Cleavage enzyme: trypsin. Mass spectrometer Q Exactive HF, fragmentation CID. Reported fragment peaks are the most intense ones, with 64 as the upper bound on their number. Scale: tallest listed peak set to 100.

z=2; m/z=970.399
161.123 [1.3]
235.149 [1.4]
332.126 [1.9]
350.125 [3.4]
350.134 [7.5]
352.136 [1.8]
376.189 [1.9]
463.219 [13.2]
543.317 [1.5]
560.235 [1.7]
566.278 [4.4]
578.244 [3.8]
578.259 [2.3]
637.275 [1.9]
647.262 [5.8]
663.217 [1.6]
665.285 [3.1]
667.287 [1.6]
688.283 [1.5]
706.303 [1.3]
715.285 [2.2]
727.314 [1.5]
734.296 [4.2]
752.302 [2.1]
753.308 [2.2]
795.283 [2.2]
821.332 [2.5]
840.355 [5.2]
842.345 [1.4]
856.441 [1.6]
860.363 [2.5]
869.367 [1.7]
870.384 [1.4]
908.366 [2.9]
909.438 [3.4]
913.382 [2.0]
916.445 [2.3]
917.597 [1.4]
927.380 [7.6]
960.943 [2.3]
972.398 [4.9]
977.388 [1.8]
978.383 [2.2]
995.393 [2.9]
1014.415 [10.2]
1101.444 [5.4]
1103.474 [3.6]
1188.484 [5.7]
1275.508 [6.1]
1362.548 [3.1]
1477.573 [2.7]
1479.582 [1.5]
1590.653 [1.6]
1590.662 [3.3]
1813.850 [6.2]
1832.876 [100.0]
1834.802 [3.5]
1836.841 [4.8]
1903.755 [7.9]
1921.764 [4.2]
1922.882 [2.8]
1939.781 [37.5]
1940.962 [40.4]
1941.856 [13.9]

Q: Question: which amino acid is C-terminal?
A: Lysine, i.e. K.

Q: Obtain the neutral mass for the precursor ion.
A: The value is 1938.783 Da, the product of (m/z − 1.00728) and 2.

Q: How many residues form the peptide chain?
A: Its length is 19 residues.

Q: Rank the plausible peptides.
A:
  DSFIDSSSSSSNC[Carbamidomethyl]TSGSSK, 99%

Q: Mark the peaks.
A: 332.126 = b3-H2O, 350.134 = b3, 376.189 = internal-FID, 463.219 = b4, 560.235 = b5-H2O, 566.278 = y6, 578.244 = b5, 647.262 = b6-H2O, 665.285 = b6, 734.296 = b7-H2O, 752.302 = b7, 821.332 = b8-H2O, 840.355 = y8, 860.363 = y17-H2O^2+, 869.367 = y17^2+, 908.366 = b9-H2O, 927.380 = y9, 995.393 = b10-H2O, 1014.415 = y10, 1101.444 = y11, 1188.484 = y12, 1275.508 = y13, 1362.548 = y14, 1477.573 = y15, 1590.653 = y16, 1939.781 = p

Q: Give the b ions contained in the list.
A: b3, b4, b5, b6 and b7.

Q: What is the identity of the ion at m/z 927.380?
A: m/z: 927.380 | Ion: y9 | Description: the last 9 residues (SNCTSGSSK), charge 1+

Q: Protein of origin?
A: Ataxin-2 (Atxn2, O70305), residues 811 to 829.

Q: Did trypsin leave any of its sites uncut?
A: No, none.